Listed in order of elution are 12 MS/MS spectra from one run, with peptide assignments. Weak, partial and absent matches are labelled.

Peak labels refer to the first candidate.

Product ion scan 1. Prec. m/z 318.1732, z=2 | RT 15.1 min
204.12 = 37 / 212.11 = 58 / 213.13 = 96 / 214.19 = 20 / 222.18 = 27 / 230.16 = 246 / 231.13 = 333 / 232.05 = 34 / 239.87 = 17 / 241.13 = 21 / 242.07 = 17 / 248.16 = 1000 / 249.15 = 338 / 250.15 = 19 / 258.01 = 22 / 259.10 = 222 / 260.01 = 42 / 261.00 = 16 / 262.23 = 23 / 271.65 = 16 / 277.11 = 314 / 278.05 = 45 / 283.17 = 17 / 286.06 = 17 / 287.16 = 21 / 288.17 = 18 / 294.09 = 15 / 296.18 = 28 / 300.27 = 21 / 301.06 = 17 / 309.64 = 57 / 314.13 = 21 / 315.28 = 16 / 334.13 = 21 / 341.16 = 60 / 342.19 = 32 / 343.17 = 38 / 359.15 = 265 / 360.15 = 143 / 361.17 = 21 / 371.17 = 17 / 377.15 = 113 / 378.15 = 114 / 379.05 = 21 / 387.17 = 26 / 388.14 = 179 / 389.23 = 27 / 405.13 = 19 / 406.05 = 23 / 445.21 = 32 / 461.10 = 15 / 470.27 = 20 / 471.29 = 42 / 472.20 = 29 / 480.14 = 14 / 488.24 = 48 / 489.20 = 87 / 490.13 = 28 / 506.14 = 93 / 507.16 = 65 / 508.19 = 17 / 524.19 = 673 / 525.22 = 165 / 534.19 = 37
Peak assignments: no assignments
Candidates, best first: none found
Neutral mass: 634.332 Da

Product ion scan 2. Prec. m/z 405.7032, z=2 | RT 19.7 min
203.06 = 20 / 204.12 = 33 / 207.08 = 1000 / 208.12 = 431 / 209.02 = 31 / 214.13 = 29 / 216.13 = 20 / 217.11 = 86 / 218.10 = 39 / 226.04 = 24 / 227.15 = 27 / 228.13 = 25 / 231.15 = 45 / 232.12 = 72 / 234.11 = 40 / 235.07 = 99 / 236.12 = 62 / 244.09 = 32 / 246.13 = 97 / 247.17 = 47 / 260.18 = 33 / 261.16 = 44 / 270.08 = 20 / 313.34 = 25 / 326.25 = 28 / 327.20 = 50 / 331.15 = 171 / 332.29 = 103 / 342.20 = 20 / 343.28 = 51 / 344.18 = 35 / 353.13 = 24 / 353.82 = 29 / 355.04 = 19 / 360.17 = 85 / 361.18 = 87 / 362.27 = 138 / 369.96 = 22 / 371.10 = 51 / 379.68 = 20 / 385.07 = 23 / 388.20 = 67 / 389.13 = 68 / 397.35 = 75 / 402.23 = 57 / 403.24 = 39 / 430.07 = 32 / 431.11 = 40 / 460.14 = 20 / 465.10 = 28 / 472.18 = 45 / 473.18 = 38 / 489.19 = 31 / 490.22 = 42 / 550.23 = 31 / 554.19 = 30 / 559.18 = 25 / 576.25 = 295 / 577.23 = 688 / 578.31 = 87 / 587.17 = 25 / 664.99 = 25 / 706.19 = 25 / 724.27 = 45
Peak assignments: 246.13 is y2 | 360.17 is y3 | 489.19 is y4 | 576.25 is y5 | 362.27 is y6(2+) | 235.07 is b2 | 342.20 is y3-H2O | 217.11 is b2-H2O | 207.08 is a2
Candidates, best first:
#1 SFSENVK | 0.90
Formula: C35H55N9O13
Share of listed intensity explained: 36%
Neutral mass: 809.392 Da

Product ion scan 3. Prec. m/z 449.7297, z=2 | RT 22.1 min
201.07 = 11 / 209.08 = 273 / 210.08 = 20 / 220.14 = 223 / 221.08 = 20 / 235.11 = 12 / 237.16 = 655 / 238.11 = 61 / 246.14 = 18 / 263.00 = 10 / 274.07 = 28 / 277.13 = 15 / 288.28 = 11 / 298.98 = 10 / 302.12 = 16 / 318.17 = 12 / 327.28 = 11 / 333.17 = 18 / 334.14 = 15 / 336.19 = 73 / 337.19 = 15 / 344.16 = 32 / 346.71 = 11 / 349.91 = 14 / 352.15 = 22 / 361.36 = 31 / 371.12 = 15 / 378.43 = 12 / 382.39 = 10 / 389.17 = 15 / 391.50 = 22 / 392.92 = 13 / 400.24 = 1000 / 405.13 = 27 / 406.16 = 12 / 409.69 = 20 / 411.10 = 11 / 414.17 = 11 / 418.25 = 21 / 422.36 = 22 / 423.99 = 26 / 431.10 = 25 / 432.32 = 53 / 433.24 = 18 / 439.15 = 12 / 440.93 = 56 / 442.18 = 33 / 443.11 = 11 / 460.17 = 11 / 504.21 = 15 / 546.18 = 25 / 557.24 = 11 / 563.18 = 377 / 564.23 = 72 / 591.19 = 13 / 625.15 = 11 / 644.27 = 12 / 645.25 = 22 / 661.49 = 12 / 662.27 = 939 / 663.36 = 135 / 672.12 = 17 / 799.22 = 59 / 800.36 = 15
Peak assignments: 563.18 is y4 | 662.27 is y5 | 400.24 is y6(2+) | 237.16 is b2 | 336.19 is b3 | 344.16 is y2-NH3 | 431.10 is y3-NH3 | 546.18 is y4-NH3 | 645.25 is y5-NH3 | 220.14 is b2-NH3 | 209.08 is a2 | 564.23 is y4 isotope | 663.36 is y5 isotope
Candidates, best first:
#1 VHVDSWR | 0.80
Neutral mass: 897.445 Da

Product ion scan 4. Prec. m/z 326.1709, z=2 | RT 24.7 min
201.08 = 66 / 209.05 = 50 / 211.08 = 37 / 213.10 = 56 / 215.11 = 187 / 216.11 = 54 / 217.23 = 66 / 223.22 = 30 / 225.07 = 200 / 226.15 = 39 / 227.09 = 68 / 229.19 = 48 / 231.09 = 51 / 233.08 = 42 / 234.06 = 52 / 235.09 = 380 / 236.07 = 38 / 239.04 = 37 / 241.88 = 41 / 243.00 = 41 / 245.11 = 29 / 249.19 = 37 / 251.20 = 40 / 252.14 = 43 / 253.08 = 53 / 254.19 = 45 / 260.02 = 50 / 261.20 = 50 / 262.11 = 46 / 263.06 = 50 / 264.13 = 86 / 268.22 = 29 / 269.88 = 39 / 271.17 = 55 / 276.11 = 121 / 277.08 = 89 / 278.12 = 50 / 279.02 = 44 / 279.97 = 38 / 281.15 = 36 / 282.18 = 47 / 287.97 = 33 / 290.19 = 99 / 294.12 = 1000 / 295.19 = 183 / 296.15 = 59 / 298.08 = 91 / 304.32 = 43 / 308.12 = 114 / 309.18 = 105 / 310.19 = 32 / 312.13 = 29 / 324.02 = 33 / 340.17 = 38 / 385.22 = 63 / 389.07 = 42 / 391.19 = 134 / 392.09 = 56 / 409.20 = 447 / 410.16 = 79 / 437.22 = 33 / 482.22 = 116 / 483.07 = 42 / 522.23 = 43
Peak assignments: no assignments
Candidates, best first: no peptide assigned
Neutral mass: 650.327 Da

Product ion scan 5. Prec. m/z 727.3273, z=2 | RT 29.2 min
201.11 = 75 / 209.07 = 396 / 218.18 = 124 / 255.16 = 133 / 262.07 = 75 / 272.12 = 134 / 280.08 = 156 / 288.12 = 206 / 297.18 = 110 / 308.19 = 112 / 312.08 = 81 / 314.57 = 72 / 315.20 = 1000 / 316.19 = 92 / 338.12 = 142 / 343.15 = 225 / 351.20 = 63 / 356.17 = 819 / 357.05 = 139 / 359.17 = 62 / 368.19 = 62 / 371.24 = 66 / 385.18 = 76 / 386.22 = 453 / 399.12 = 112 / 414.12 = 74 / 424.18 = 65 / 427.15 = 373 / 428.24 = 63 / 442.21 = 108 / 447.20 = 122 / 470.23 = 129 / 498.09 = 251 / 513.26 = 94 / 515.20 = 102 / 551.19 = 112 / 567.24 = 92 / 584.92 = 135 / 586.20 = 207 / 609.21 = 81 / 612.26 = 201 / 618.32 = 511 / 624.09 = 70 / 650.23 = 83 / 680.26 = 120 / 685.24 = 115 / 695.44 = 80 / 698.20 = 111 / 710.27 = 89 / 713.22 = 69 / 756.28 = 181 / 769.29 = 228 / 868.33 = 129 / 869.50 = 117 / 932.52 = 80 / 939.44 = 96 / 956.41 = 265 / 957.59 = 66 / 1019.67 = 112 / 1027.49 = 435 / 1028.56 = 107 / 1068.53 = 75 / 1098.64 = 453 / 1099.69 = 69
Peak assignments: no assignments
Candidates, best first: none found
Neutral mass: 1452.640 Da

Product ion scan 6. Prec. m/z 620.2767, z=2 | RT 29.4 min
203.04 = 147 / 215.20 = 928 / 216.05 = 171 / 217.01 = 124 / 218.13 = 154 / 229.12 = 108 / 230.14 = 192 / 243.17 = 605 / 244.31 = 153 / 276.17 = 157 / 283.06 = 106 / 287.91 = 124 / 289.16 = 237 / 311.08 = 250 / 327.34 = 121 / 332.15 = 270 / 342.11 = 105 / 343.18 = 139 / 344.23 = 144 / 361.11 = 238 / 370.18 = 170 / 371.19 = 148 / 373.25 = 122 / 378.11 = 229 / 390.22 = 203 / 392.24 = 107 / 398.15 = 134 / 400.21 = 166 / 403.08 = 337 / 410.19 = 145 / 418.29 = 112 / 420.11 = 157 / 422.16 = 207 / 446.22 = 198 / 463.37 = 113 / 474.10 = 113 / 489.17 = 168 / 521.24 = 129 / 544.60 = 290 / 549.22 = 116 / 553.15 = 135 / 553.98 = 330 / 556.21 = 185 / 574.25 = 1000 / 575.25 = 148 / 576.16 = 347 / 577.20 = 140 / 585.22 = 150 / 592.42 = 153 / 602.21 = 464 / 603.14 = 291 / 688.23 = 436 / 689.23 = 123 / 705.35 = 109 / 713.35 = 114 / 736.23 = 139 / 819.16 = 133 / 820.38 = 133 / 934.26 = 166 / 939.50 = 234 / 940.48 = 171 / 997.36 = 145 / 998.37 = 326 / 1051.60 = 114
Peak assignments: no assignments
Candidates, best first: unidentified
Neutral mass: 1238.539 Da

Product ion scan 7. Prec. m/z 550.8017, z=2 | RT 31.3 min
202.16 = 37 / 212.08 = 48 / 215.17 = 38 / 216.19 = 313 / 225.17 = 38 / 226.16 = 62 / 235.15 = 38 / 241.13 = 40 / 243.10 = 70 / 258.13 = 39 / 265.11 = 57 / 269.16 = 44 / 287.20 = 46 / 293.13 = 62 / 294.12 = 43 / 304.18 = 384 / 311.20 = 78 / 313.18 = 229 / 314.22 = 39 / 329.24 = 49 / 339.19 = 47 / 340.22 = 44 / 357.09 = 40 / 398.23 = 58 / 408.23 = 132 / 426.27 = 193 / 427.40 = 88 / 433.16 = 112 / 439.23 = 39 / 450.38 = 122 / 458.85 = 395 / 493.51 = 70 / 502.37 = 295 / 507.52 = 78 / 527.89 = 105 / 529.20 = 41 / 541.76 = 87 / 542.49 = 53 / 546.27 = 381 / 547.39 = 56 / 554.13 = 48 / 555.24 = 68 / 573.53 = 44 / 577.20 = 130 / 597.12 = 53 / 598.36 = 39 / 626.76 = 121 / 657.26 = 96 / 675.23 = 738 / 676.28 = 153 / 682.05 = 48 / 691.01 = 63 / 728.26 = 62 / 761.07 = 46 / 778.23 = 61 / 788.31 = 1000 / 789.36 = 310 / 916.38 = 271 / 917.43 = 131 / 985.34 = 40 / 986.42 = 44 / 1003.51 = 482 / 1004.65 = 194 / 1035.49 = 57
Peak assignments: 304.18 is y2 | 433.16 is y3 | 287.20 is y2-NH3 | 313.18 is b3-NH3 | 541.76 is precursor-H2O(2+)
Candidates, best first:
#1 ISELPKEER | 0.35
Neutral mass: 1099.589 Da

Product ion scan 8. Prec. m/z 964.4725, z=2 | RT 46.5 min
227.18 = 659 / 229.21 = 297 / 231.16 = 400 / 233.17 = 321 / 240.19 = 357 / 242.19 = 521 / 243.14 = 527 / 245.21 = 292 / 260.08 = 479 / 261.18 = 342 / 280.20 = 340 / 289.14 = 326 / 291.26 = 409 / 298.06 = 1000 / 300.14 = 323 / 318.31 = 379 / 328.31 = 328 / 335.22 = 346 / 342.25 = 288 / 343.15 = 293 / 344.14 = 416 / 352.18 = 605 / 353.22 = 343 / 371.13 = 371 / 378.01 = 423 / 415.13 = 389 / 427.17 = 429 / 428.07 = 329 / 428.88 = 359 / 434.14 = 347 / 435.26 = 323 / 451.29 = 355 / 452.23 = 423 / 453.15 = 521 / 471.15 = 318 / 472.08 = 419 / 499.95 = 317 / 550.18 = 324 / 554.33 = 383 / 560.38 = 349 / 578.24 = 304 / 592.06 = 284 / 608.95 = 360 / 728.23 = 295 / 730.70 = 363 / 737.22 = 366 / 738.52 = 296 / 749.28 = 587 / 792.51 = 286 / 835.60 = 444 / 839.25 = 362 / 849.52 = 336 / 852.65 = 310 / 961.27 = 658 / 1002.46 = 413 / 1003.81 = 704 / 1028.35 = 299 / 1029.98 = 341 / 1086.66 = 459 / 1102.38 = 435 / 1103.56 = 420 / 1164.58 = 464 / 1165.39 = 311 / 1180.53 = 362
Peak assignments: no assignments
Candidates, best first: no peptide assigned
Neutral mass: 1926.930 Da

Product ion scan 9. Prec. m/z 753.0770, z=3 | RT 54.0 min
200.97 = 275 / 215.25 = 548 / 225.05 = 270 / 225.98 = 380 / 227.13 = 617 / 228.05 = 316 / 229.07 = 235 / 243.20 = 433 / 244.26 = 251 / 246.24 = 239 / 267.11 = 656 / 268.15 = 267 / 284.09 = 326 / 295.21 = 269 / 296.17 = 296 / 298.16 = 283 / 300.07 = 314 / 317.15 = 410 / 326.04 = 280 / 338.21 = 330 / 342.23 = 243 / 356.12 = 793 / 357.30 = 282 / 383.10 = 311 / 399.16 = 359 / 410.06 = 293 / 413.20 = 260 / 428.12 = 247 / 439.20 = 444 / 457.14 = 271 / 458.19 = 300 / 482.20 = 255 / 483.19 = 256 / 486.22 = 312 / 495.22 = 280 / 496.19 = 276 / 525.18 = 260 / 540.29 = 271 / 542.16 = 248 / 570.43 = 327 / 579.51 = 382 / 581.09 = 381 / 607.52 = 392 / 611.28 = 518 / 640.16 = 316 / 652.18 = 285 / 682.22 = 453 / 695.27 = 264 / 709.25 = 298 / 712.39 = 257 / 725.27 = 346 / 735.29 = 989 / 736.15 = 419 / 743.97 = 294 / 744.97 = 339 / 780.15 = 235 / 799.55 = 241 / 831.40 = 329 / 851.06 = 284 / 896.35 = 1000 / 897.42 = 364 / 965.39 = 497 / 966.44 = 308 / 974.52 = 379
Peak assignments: 482.20 is y9(2+) | 652.18 is y12(2+) | 709.25 is y13(2+) | 744.97 is y14(2+) | 243.20 is b2 | 356.12 is b3 | 682.22 is b6 | 542.16 is b10(2+) | 200.97 is y2-NH3 | 298.16 is y3-NH3 | 413.20 is y4-NH3 | 483.19 is y5-H2O | 225.05 is b2-H2O
Candidates, best first:
#1 KNLVVQSANKIVAEMMADPAK | 0.30
Neutral mass: 2256.209 Da

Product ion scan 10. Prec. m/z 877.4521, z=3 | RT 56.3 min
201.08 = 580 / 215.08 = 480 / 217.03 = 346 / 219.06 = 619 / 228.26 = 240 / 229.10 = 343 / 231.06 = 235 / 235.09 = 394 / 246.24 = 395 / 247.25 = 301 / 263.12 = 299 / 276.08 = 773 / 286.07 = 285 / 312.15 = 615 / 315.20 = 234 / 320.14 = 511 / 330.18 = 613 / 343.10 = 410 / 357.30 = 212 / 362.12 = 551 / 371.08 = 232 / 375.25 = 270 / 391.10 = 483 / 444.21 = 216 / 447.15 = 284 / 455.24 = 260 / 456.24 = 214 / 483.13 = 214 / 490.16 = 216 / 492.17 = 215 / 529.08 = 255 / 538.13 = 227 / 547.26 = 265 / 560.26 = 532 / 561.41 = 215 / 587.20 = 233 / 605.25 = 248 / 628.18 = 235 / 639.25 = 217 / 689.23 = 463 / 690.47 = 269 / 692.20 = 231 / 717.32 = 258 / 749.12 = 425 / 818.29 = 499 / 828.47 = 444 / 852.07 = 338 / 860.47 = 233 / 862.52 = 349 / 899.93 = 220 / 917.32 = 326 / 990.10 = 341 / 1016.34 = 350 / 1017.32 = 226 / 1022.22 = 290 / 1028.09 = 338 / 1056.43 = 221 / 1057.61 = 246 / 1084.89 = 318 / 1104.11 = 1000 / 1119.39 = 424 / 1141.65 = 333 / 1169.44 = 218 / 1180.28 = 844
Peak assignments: no assignments
Candidates, best first: unassigned
Neutral mass: 2629.334 Da

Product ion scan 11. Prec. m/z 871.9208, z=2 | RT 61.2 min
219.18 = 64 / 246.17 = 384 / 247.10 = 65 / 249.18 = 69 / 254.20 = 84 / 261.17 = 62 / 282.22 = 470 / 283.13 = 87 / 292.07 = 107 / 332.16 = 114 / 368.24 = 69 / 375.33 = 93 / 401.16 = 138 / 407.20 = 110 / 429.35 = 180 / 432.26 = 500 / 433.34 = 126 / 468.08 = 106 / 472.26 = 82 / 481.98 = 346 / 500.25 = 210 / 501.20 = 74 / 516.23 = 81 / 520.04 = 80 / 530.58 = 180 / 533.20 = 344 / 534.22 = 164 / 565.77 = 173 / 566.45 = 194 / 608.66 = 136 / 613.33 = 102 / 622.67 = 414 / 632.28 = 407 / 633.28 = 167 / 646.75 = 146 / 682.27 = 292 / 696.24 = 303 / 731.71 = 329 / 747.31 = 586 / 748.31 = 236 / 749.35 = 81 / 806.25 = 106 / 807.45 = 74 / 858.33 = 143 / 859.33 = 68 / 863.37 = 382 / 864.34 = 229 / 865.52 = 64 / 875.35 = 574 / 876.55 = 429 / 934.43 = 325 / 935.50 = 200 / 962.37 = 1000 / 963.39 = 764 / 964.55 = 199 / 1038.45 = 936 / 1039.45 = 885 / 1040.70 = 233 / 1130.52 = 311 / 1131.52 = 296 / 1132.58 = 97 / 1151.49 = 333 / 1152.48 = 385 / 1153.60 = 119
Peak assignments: no assignments
Candidates, best first: no confident match
Neutral mass: 1741.827 Da

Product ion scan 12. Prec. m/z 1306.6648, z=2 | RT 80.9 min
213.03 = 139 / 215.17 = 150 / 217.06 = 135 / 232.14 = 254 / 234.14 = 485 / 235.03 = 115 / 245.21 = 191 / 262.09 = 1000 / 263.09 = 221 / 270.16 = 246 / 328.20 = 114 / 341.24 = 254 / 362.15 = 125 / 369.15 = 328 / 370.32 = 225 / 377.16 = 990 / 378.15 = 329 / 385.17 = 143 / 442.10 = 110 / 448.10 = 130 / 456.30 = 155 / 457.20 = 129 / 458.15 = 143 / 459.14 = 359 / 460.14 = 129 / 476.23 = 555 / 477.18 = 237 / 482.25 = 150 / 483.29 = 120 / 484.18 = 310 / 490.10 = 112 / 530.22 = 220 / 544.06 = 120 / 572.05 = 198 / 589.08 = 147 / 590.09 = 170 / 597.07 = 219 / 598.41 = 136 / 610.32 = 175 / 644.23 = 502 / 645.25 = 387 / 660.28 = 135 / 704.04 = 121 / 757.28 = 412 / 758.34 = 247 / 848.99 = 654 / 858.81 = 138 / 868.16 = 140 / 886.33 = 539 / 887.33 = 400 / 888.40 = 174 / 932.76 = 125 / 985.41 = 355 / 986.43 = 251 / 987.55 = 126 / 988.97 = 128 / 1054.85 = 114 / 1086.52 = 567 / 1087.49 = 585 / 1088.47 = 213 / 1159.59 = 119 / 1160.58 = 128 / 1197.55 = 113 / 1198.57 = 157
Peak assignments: no assignments
Candidates, best first: unidentified
Neutral mass: 2611.315 Da

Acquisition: This one is from Bacillus subtilis subsp. subtilis NCIB 3610 = ATCC 6051 = DSM 10. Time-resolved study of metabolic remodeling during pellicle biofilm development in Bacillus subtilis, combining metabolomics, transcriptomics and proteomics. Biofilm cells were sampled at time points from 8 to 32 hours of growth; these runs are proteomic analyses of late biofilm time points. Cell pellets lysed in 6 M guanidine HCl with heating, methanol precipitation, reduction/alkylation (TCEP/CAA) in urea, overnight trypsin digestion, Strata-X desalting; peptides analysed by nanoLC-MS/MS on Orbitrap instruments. Sample conditions: strain: NCIB 3610; material: pellicle biofilm cells; time: 28 h. enzyme=trypsin. The technique used to fragment the peptides was HCD. The fragment scans are low resolution (about ±0.5 m/z).